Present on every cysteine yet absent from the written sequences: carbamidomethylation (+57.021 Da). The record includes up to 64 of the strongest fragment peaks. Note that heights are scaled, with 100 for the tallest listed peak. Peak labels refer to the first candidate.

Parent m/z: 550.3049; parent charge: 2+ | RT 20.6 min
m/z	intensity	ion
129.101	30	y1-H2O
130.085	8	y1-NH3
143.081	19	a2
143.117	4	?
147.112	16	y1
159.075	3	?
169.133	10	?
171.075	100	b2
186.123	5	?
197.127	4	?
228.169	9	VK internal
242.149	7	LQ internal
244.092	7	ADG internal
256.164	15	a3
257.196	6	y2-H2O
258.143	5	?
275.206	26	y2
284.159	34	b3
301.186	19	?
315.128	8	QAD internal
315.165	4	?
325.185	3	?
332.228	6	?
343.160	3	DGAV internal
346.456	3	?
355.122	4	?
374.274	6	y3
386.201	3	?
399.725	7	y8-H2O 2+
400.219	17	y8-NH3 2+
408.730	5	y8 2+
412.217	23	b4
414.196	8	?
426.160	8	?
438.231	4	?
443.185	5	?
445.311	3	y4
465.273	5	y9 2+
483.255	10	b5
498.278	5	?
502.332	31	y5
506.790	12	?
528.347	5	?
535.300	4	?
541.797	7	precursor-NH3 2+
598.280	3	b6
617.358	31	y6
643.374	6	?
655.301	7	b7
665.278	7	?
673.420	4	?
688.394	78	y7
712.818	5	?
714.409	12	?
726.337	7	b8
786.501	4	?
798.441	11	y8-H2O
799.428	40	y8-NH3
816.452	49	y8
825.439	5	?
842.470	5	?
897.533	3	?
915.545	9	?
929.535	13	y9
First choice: (+26)-SGLQADGAVKK
How sure: 80%
Neutral mass: 1098.595 Da

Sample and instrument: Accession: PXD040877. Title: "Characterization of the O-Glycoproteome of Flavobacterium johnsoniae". Organism(s): Flavobacterium johnsoniae UW101. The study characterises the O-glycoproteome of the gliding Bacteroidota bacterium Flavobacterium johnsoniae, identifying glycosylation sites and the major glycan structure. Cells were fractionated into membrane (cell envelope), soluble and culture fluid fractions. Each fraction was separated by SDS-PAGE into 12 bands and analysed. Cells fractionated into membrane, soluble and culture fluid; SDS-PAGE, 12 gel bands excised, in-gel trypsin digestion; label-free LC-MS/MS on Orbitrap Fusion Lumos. Conditions of this sample: strain: UW101; material: soluble fraction; extract: SDS-PAGE gel bands, trypsin digest. Enzyme: trypsin. Instrument of acquisition: Orbitrap Fusion Lumos.